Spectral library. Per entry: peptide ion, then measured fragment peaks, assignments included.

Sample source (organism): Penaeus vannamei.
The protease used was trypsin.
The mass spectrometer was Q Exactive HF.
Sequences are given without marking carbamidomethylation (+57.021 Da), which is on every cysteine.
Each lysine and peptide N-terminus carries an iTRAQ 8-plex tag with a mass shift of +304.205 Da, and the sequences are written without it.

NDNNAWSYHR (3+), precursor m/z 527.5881
110.071 [10000] "imm. H" / 130.065 [1610] / 136.076 [2208] "imm. Y" / 141.093 [2617] / 143.099 [1448] / 145.099 [2142] / 147.110 [2590] / 153.108 [4260] / 156.077 [5151] / 158.080 [1235]
159.091 [5911] "imm. W" / 159.104 [1699] / 160.087 [1914] / 161.110 [1150] / 163.110 [2321] / 172.124 [1855] / 174.131 [2501] / 175.119 [5871] "y1" / 201.182 [3849] / 203.183 [3412]
205.190 [1099] / 219.193 [3821] / 221.194 [3024] / 305.209 [2706] "whole tag" / 312.177 [1136] "y2" / 323.218 [2495] / 366.166 [1310] "y5-NH3²⁺" / 381.686 [1250] / 419.251 [2776] "b1" / 420.238 [1318]
451.314 [4074] / 475.240 [1845] "y3" / 534.279 [3082] "b2" / 562.272 [7648] "y4" / 648.321 [2986] "b3" / 748.352 [5628] "y5" / 762.363 [2400] "b4" / 819.386 [1401] "y6" / 833.402 [1456] "b5" / 908.462 [1120]
Chance of being right: 0.99

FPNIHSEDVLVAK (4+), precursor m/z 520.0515
110.071 [1959] "imm. H" / 136.076 [621] / 143.101 [557] / 145.100 [944] / 147.110 [587] / 149.045 [1477] / 156.076 [681] / 167.055 [3118] / 186.140 [670] / 188.147 [684]
201.182 [1727] / 219.193 [1782] / 239.095 [867] / 281.050 [1445] / 299.061 [10000] / 301.060 [599] / 305.209 [1074] / 323.218 [533] / 344.976 [2089] / 359.028 [1196]
388.245 [1343] / 406.257 [1843] / 415.036 [1642] / 418.293 [647] / 434.249 [869] / 451.316 [3237] "y1" / 452.272 [1398] / 457.262 [782] "b5²⁺" / 491.349 [747] / 500.778 [646] "b6²⁺"
501.341 [745] / 502.281 [738] / 522.353 [2927] "y2" / 549.835 [666] / 550.334 [719] / 621.426 [714] "y3" / 622.813 [7100] "b8²⁺" / 658.349 [1312] / 672.347 [2096] "b9²⁺" / 776.460 [890] "b4"
Chance of being right: 0.99